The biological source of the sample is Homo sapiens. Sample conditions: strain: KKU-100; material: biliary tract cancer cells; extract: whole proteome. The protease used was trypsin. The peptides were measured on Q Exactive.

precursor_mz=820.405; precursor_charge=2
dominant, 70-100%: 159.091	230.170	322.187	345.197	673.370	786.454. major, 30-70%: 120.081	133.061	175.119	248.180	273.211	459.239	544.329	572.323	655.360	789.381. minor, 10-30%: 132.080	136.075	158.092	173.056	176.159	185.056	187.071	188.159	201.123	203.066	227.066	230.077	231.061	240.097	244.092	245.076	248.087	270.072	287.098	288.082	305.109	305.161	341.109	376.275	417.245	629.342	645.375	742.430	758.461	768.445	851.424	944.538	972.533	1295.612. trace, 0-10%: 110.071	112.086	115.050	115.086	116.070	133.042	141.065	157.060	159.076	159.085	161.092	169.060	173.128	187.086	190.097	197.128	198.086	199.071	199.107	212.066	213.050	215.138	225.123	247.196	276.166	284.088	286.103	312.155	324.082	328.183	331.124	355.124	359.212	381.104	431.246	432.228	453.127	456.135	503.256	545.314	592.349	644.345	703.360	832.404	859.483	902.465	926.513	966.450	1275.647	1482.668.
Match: (+229.16)-N(+0.98)SLEDLTAEDFR - 99%
Mods: a TMT 6/10/11-plex tag on the N-terminus and deamidation on N1; Bonds covered: 8 of 11; Neutral mass: 1638.795 Da; Order taken from the database: T7-D10
Fragment annotation:
175.119 y1
322.187 y2
851.424 y7
966.450 y8
1295.612 y11
345.197 b1
432.228 b2
545.314 b3
789.381 b5
902.465 b6
158.092 y1-NH3
305.161 y2-NH3
112.086 imm(R-NH3)
120.081 imm(F)
230.170 whole tag